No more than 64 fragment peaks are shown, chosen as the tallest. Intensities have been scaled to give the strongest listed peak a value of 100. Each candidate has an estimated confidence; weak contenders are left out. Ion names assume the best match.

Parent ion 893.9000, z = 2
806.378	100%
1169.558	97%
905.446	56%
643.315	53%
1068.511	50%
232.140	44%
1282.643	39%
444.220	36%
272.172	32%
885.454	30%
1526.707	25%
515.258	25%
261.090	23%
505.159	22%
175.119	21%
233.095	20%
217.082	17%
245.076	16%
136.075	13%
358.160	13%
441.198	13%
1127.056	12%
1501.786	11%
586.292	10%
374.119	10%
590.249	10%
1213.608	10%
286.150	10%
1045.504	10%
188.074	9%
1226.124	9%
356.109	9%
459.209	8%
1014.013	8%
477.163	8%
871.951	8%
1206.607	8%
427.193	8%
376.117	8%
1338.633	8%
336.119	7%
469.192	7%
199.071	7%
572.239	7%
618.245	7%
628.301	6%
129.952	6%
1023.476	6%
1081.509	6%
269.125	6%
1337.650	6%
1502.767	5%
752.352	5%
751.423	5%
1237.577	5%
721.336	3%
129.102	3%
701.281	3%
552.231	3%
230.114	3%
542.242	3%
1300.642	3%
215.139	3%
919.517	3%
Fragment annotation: 806.378 y8, 1169.558 y11, 905.446 y9, 643.315 y7, 1068.511 y10, 232.140 y2, 1282.643 y12, 444.220 y4, 1526.707 y14, 515.258 y5, 261.090 b2, 505.159 b4, 175.119 y1, 233.095 a2, 217.082 internal ED-CO, 245.076 internal ED, 136.075 Y immonium, 358.160 internal DEI, 586.292 y6, 374.119 internal EDE, 590.249 a5, 356.109 internal EDE-H2O, 459.209 internal DEIT, 477.163 a4, 427.193 y4-NH3, 376.117 b3, 618.245 b5, 701.281 b6-H2O, 215.139 internal IT
ID: MEDEITYVYGAAPDGR (confident)
Calculated monoisotopic mass: 1785.7880 Da
Error: -1.4 ppm
Backbone bonds with an ion: 13 of 15
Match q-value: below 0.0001
Species: Paracoccus denitrificans
Observed mass: 1785.785 Da
Stretches of unproven order: M1-E2, P13-D14

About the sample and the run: The sample was obtained from Paracoccus denitrificans SD1. Experimental condition: material: cells. enzyme=trypsin. Peptides were fragmented with HCD and the spectra were recorded on Orbitrap Exploris 480.